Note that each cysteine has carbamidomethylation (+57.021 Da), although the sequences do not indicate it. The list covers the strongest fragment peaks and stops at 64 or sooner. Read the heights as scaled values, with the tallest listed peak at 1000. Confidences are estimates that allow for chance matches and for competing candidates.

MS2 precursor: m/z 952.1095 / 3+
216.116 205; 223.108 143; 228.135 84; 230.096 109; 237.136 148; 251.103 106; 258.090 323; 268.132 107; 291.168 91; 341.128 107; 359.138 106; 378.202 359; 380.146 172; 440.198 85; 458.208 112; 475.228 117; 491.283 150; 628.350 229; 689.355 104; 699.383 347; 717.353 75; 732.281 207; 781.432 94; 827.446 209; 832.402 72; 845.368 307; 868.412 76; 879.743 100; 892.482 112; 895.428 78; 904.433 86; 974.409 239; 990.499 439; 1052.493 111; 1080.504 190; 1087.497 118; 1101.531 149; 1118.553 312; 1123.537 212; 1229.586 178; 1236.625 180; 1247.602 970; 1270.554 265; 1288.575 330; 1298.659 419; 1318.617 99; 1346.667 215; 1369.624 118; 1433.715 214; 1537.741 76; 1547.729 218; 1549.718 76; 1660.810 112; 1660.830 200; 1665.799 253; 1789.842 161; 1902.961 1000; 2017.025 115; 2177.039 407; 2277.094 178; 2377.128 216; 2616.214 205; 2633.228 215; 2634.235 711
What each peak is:
mz,ion
291.17,y3
378.20,y4
491.28,y5
628.35,y6
699.38,y7
827.45,y8
990.50,y9
1118.55,y10
1247.60,y11
1346.67,y12
1433.72,y13
717.35,y13++
1547.73,y14
1660.83,y15
1789.84,y16
895.43,y16++
1902.96,y17
2017.03,y18
2177.04,y19
2377.13,y21
2634.24,y23
237.14,y5-H2O++
1101.53,y10-NH3
1229.59,y11-H2O
1080.50,y19-NH3++
2616.21,y23-H2O
228.14,NI internal
230.10,PC-CO internal
258.09,PC internal
341.13,PCT-H2O internal
359.14,PCT internal
458.21,PCTV internal
732.28,PCTVCN internal
Top hit: GYPCTVCNIELNSVEQYQAHISGSK (confidence 99%)
PTMs: only the fixed ones | Mass error: +0.2 ppm | Bond coverage: 19 of 24 | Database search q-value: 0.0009 | Species: Danio rerio | Order taken from the database: G1-Y2, P3-C4, T5-V6, G23-K25

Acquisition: The sample was taken from Danio rerio. Homogenized mandible tissue protein (200 µg) digested by FASP with LysC and trypsin, C18 desalted; nanoUPLC 180 min reversed-phase gradient on Q Exactive HF, positive ESI, Top15 data-dependent HCD. Conditions of this sample: material: regenerating mandible tissue. Digestion enzyme: trypsin. What were the spectra measured on? Q Exactive HF. Multiply charged fragments may be listed at their singly charged m/z, since the data were charge-deconvoluted.